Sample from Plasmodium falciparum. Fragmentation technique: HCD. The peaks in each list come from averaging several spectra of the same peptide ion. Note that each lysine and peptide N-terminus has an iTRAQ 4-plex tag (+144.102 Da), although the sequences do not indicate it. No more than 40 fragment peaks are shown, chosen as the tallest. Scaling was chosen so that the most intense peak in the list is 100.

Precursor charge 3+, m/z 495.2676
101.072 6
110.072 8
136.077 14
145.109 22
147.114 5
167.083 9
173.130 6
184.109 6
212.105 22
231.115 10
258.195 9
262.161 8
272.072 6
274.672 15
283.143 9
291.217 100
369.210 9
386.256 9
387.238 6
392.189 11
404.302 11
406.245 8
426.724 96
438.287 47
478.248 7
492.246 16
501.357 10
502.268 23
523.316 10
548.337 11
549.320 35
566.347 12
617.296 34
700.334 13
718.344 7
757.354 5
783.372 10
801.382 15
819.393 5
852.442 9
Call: LEDDTTVQFK (prob. 0.99)
Mods: only the fixed ones
Formula: C60[13C]6H106N14[15N]2O22
Calculated mass: 1482.7810 Da
Share of listed intensity explained: 51%
Cleavages seen: 9 of 9
Order not fixed by the main ion series: none
Peaks accounted for:
m/z 101.07: Q immonium
m/z 145.11: tag ion
m/z 258.20: b_1
m/z 291.22: y_1
m/z 387.24: b_2
m/z 438.29: y_2
m/z 502.27: b_3
m/z 548.34: y_3-H2O
m/z 549.32: y_3-NH3
m/z 566.35: y_3
m/z 617.30: b_4
m/z 700.33: b_5-H2O
m/z 718.34: b_5
m/z 801.38: b_6-H2O
m/z 819.39: b_6